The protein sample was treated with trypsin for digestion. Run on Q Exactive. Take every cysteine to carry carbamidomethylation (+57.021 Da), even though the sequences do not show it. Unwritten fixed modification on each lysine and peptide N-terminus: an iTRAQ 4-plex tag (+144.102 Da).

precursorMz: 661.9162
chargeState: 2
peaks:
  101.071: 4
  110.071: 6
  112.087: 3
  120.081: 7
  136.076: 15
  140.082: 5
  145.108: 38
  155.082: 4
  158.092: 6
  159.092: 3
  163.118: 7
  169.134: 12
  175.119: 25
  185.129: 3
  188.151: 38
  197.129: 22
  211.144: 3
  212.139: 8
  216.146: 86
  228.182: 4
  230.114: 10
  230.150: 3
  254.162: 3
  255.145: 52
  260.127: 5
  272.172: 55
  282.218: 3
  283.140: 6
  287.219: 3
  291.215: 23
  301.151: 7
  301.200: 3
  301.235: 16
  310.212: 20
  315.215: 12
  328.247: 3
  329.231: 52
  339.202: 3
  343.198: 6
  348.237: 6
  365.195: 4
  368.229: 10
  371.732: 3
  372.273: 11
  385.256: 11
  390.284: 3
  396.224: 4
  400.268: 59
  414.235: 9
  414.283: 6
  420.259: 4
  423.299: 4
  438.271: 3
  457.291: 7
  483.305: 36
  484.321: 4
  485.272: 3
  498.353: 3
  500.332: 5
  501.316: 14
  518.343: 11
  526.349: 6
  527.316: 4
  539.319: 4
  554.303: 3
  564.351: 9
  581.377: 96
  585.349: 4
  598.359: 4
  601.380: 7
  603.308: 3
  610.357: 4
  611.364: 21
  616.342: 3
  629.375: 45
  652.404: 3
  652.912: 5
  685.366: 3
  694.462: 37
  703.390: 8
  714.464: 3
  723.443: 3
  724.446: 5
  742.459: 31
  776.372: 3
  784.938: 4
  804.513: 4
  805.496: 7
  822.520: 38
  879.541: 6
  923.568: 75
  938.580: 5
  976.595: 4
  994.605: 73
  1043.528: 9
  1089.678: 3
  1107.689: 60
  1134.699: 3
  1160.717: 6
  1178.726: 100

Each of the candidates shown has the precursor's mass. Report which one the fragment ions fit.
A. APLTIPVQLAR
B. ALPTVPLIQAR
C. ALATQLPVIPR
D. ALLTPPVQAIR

Selected: C, ALATQLPVIPR.

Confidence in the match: confident
Fragment annotation:
175.119 → y_1
272.172 → y_2
385.256 → y_3
484.321 → y_4
581.377 → y_5
694.462 → y_6
822.520 → y_7
923.568 → y_8
994.605 → y_9
1107.689 → y_10
216.146 → b_1
329.231 → b_2
400.268 → b_3
501.316 → b_4
629.375 → b_5
742.459 → b_6
938.580 → b_8
158.092 → y_1-NH3
254.162 → y_2-H2O
255.145 → y_2-NH3
368.229 → y_3-NH3
564.351 → y_5-NH3
805.496 → y_7-NH3
976.595 → y_9-H2O
1089.678 → y_10-H2O
483.305 → b_4-H2O
611.364 → b_5-H2O
724.446 → b_6-H2O
188.151 → a_1
301.235 → a_2
372.273 → a_3
601.380 → a_5
714.464 → a_6
652.912 → precursor-H2O 2+
169.134 → internal PV-CO
185.129 → internal LA
197.129 → internal PV
211.144 → internal LP
230.114 → internal TQ
283.140 → internal ATQ-H2O
301.151 → internal ATQ
310.212 → internal LPV
339.202 → internal QLP
343.198 → internal TQL
414.235 → internal LATQ
423.299 → internal LPVI
438.271 → internal QLPV
101.071 → immonium Q
112.087 → immonium R-NH3
145.108 → tag ion